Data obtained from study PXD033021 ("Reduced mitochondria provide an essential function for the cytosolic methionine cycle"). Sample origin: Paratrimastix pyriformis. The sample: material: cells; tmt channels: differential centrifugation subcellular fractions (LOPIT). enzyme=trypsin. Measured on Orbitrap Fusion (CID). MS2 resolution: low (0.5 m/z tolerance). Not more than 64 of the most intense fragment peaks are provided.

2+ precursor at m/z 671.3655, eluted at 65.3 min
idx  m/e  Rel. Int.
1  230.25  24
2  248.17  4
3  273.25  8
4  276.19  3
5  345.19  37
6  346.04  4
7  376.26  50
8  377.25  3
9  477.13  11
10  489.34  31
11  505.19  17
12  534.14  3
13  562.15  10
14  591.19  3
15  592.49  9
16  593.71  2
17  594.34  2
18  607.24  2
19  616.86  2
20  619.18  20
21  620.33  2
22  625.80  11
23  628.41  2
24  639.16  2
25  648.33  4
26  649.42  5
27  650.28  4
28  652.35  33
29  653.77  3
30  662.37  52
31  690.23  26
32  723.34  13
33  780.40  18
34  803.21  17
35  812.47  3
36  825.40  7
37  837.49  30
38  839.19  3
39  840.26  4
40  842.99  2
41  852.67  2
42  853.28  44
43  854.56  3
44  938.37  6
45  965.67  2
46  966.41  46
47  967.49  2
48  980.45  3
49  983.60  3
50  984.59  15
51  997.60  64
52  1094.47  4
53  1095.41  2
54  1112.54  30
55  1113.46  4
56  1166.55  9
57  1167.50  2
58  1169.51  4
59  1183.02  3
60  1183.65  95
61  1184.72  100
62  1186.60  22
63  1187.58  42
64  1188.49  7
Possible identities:
1. (+229.16)-DC(+57.02)GGAYLK(+229.16) (99%)
Modified residues: a TMT 6/10/11-plex tag on the N-terminus, carbamidomethylation on C2 and a TMT 6/10/11-plex tag on K8; Molecular formula: C53[13C]8H98N12[15N]2O17S; Theoretical neutral mass: 1340.7164 Da; Error: +0.0 ppm; Share of listed intensity explained: 53%; Bonds covered: 7 of 7; From protein: Calnexin (PAPYR_413, A0ABQ8UVM9); Residues: 548-555; Precursor neutral mass: 1340.716 Da; Peptide ends: one end was not made by the enzyme; Residues the ladder does not order: none
Annotated peaks:
  376.26 y1
  489.34 y2
  652.35 y3
  723.34 y4
  780.40 y5
  837.49 y6
  997.60 y7
  345.19 b1
  505.19 b2
  562.15 b3
  619.18 b4
  690.23 b5
  853.28 b6
  966.41 b7
  980.45 y7-NH3
  477.13 a2
  534.14 a3
  591.19 a4
  825.40 a6
  938.37 a7
  662.37 precursor-H2O++
  377.25 y1 isotope
  620.33 b4 isotope
  967.49 b7 isotope